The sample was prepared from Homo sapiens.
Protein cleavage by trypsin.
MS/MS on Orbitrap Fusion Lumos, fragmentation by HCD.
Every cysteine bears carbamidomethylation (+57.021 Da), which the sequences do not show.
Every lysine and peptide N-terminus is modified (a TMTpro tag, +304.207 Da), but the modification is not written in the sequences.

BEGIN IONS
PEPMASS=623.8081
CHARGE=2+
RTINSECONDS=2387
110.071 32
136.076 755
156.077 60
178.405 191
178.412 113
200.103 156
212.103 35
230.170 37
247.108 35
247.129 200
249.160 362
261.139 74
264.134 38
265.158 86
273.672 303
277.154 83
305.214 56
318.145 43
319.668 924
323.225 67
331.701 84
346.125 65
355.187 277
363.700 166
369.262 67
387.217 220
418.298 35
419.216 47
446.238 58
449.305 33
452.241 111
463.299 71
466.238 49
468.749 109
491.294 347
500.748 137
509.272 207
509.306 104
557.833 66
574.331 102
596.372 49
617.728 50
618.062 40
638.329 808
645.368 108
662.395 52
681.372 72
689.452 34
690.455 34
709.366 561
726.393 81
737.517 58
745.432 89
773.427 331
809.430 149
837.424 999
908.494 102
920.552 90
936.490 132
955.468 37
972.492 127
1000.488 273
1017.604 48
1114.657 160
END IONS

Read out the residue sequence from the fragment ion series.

The precursor ion at m/z 623.8081 carries charge 2+, so its neutral mass is 1245.602 Da.

From a start of one proton (1.007), the b ions read from the N-terminal end:
b1 491.294: +490.287 = W with the terminal +304.21
b2 638.329: +147.035 = M(+15.99)
b3 709.366: +71.037 = A
b4 837.424: +128.058 = Q
b5 1000.488: +163.064 = Y
MH+ minus water minus the last b ion: 228.11 = maybe D + L/I, or E + V, or M + P; order not shown

Together the steps give WM[+15.9949]AQY(228.11 Da), with each open stretch written as its mass.

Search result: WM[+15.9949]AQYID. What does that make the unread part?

ID accounts for the 228.11 gap (calc. 228.111).
Calculated mass 1245.602 Da; observed 1245.602 Da.

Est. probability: 95%
Fragment matches:
136.076: imm(Y)
247.129: y2
305.214: intact tag
463.299: a1
491.294: b1
574.331: b2-CH4SO
638.329: b2
645.368: b3-CH4SO
681.372: a3
709.366: b3
773.427: b4-CH4SO
809.430: a4
837.424: b4
936.490: b5-CH4SO
972.492: a5
1000.488: b5